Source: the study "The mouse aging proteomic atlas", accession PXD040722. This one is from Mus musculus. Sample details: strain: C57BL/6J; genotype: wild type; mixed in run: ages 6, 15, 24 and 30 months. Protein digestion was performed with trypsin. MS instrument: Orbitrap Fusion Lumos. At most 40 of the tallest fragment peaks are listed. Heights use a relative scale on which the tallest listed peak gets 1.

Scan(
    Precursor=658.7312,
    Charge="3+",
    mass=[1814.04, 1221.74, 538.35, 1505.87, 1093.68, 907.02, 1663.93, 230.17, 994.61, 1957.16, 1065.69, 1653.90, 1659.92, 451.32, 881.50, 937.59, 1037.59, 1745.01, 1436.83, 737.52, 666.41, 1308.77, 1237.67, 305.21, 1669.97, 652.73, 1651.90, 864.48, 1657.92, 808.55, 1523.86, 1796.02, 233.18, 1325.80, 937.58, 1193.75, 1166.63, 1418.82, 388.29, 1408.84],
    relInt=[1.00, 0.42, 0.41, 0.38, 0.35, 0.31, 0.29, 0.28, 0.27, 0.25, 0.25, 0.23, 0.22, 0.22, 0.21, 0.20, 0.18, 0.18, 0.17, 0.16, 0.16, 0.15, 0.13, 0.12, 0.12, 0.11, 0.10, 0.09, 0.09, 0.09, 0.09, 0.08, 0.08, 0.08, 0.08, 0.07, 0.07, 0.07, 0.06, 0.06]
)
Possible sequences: {"[TMTpro]-K[TMTpro]AEGVQSQSK[TMTpro]": "99%"}
Modified residues: a TMTpro tag on the N-terminus, a TMTpro tag on K1 and a TMTpro tag on K10 | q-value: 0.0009 | Source protein: Ribosome-binding protein 1 (Rrbp1, Q99PL5) | Location: 702-711 | Order taken from the database: none
Matched peaks:
451.32 → y1 +K[TMTpro]
538.35 → y2 +S
666.41 → y3 +Q
881.50 → y5 +QS
1037.59 → y7 +GV
1166.63 → y8 +E
1237.67 → y9 +A
737.52 → b1 +[TMTpro]-K[TMTpro]
808.55 → b2 +A
937.59 → b3 +E
994.61 → b4 +G
1093.68 → b5 +V
1221.74 → b6 +Q
1308.77 → b7 +S
1436.83 → b8 +Q
1523.86 → b9 +S
864.48 → y5-NH3
1418.82 → b8-H2O
1065.69 → a5
1193.75 → a6
1408.84 → a8
652.73 → parent-H2O^3
305.21 → intact tag